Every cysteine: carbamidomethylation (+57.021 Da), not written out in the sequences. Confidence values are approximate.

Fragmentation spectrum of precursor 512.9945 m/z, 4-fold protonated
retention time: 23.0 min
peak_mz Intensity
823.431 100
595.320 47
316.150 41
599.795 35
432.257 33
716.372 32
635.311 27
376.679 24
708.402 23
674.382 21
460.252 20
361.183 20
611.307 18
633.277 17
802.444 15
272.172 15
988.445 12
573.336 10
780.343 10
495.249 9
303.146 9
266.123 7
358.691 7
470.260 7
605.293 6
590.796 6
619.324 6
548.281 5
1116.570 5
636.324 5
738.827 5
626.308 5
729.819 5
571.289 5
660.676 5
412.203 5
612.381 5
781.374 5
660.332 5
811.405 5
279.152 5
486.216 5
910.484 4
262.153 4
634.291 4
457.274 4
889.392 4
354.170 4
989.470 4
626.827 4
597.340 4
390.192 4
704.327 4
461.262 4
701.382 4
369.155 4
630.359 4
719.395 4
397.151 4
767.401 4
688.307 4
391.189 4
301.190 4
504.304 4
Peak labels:
y3+	361.183
GSDH internal	397.151
y4+	460.252
y8++	470.260
b5+	486.216
y10++	571.289
y5+	573.336
y11-H2O++	590.796
y11++	599.795
y12-H2O++	626.308
b6+	633.277
y12++	635.311
y6+	674.382
b13++	688.307
b14-H2O++	729.819
b14++	738.827
b7+	780.343
y7+	802.444
Leading candidate: GFSHGFFAGSDHQTLVEGR
Confidence: high
Other contenders: none found
Elemental formula: C91H129N27O28 | Theoretical neutral mass: 2047.9500 Da | Precursor mass error: -0.6 ppm | Backbone bonds with an ion: 11 of 18 | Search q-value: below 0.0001 | Residues the ladder does not order: G1-G5, S10-D11, E17-R19
Apparently also in the isolation window: SIDLYGLSR (2+, m/z 512.28): y2+ 262.153, b3+ 316.150, y4+ 432.257, y5+ 595.320, y6+ 708.402, y7+ 823.431

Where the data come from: Derived from Myxococcus xanthus. Experimental condition: material: cells; treatment: biotin 100 µM and cephalexin 35 µg/ml; time: 4 h; medium: 1% CTT liquid medium; extract: streptavidin enrichment of biotinylated proteins, on-bead tryptic digest. Digested with trypsin. Measured on Orbitrap Exploris 480 (HCD).